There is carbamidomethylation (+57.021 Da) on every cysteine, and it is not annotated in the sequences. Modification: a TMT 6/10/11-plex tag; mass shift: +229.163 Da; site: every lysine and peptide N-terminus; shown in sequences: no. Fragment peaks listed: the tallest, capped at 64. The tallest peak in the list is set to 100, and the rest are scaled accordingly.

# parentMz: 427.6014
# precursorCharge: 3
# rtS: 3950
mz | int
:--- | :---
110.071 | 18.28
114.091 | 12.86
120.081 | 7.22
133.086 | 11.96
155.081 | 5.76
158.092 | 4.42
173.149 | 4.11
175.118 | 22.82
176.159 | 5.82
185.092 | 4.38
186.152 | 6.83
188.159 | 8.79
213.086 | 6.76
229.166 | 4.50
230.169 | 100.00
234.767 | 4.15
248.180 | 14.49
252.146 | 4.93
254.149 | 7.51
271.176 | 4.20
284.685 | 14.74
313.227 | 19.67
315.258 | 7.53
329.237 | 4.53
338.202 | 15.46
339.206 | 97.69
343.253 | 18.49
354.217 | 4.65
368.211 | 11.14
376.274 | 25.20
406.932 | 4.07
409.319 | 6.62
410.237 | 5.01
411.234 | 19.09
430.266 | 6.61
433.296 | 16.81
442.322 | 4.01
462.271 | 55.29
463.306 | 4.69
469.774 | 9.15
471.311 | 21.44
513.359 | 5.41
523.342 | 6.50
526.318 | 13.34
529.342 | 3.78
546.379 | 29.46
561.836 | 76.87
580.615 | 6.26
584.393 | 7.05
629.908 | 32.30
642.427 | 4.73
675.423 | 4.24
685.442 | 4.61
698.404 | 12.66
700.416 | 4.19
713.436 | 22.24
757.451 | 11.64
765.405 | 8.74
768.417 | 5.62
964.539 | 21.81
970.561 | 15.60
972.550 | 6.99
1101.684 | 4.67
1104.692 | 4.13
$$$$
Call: LQIELGK with a sodium ion in place of a proton (+21.982 Da) (unlocalised)
Estimated probability: 35%
Alternative assignments: LQIEIGK with a sodium ion in place of a proton (+21.982 Da); the site is not settled, 5%; other, 60%
Neutral mass: 1279.782 Da
Marked peaks (top candidate): 376.274 (y1 +K), 433.296 (y2 +G), 546.379 (y3 +L), 469.774 (y6++ +QIE(+21.98)), 343.253 (b1 +L), 471.311 (b2 +Q), 584.393 (b3 +I), 315.258 (a1), 230.169 (intact tag)

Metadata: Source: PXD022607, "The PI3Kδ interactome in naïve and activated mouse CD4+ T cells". The origin of the sample is Mus musculus. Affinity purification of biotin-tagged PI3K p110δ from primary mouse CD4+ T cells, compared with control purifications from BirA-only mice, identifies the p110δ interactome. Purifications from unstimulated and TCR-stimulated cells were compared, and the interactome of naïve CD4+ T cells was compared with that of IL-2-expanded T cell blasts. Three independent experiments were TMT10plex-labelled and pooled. Sample conditions: material: CD4+ T cell blasts; extract: streptavidin affinity purification; mixed: p110δ-AviTag vs control pull-down, unstimulated vs TCR-stimulated. Digestion was done with trypsin. Data were collected with HCD fragmentation on Q Exactive Plus.